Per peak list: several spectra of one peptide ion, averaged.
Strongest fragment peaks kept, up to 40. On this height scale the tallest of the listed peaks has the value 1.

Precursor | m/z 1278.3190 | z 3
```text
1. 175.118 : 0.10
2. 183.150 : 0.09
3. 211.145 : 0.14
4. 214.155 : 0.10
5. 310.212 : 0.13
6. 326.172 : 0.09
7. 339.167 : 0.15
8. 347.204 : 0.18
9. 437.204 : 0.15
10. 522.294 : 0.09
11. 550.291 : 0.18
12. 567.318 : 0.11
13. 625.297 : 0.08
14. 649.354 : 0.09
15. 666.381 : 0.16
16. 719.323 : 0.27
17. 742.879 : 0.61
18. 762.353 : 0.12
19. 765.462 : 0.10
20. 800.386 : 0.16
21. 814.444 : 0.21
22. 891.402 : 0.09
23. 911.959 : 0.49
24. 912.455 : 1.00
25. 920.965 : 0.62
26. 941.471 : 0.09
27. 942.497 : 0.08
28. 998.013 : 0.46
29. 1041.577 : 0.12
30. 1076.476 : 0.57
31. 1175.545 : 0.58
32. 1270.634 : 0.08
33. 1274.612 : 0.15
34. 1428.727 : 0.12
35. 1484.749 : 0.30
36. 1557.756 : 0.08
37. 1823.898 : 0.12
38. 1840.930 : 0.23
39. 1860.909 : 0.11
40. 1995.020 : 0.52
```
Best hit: GIN[Deamidated]AGQLRTDIN[Deamidated]QALN[Deamidated]RLPQVEGTGGDVQPSQDLVR, fairly confident
Elemental formula: C160H266N50O59; Theoretical neutral mass: 3831.9351 Da; Explained intensity: 22%; Backbone bonds with an ion: 9 of 35; Protein: Chaperone protein ClpB (clpB, P63284); Residues: 54-89
Fragment annotation:
175.118: y1
339.167: b4-H2O
814.444: y7
941.471: y18²⁺
942.497: y8
998.013: y19²⁺
1041.577: y9
1270.634: y12
1428.727: y14
1557.756: y15
1995.020: y19

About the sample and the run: The sample was obtained from Escherichia coli. Fragmented using HCD.